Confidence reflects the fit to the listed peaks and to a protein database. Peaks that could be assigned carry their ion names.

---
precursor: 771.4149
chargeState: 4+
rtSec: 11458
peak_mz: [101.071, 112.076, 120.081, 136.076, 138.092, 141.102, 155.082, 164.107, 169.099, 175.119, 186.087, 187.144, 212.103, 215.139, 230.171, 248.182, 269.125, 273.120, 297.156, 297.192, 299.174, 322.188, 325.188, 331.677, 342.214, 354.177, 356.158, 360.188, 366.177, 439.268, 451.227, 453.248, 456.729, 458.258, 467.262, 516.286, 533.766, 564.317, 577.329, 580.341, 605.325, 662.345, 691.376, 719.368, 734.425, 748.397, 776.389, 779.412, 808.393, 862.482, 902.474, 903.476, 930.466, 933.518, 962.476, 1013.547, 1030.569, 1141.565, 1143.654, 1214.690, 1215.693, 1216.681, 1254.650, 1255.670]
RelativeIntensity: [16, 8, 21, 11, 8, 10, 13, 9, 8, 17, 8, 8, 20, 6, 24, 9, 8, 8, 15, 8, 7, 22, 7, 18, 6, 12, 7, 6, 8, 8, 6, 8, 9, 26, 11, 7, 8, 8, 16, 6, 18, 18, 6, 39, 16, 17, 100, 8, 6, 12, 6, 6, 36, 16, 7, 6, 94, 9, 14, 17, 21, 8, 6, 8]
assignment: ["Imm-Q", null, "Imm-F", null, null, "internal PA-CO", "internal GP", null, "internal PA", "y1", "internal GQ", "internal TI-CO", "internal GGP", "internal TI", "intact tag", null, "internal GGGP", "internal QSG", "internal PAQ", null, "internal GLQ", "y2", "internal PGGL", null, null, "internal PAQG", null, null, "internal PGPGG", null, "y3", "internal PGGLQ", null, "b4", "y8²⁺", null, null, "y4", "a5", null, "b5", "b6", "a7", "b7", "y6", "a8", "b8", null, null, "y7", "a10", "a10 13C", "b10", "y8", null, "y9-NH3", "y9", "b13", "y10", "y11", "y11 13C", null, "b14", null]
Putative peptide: [+229.1629]-GGGGFGGGPGPGGLQSGQTIALPAQGLIEFR
ID confidence: near certain
Also possible: nothing close
Formula: C134[13C]4H217N38[15N]O41 | Calculated monoisotopic mass: 3081.6199 Da | Share of listed intensity explained: 83% | Backbone bonds with an ion: 18 of 30 | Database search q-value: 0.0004 | Organism: Mus musculus | Precursor neutral mass: 3081.630 Da | Order not shown by the fragments: G1-G4, P9-G10, P11-G13, Q15-I20, G26-L27

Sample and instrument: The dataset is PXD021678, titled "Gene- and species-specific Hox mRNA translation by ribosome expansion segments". Organism(s): Mus musculus. The study asks how a stem-loop in the 5' UTR of mouse Hoxa9 mRNA recruits ribosomes through rRNA expansion segment ES9S. RNA-protein complexes were pulled down with 4xS1m-aptamer fusion RNAs (Hoxa9 elements P3 and P4 in C3H/10T1/2 cell lysate; Hoxa9 IRES180 and an unrelated viral IRES in E11.5 embryo lysate) against an aptamer-only control, and quantified by TMT 6plex. Recorded for this sample: strain: C3H/10T1/2; material: cell lysate; extract: 4xS1m aptamer RNA pulldown, RNase A eluate. Digestion of the proteins employed trypsin. The spectra come from LTQ Orbitrap Elite, and fragmentation was by HCD.